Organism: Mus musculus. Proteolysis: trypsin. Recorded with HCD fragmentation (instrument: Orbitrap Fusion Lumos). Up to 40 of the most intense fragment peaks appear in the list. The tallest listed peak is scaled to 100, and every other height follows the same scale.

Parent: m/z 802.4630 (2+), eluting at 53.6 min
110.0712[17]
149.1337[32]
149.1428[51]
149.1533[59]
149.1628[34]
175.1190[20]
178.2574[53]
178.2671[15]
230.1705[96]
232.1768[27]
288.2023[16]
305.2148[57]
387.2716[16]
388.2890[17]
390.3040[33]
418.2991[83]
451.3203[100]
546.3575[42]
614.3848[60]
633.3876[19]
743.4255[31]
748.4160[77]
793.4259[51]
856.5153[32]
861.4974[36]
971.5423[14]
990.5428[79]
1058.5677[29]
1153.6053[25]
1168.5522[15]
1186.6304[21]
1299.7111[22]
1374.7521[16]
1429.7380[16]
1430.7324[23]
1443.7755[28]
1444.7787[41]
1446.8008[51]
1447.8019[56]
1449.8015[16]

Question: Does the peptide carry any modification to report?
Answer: Yes, this peptide carries a TMTpro tag on the N-terminus and a TMTpro tag on K8.

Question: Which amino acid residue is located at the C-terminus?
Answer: Lysine (K).

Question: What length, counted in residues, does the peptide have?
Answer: The peptide is 8 residues long.

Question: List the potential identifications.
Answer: (+304.21)-LQSDLEYK(+304.21), probability 0.99

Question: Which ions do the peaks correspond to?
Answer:
mz,ion
305.2148,cleaved tag
390.3040,a1
418.2991,b1
451.3203,y1
546.3575,b2
614.3848,y2
633.3876,b3
743.4255,y3
748.4160,b4
856.5153,y4
861.4974,b5
971.5423,y5
990.5428,b6
1058.5677,y6
1153.6053,b7
1186.6304,y7

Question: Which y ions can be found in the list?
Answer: y1, y2, y3, y4, y5, y6 and y7.

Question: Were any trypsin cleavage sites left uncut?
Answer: Zero.

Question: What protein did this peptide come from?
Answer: Nebulin-related-anchoring protein (Nrap, Q80XB4), residues 851 to 858.

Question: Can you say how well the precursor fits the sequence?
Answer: Computed m/z 802.4630, giving 0.0 ppm error.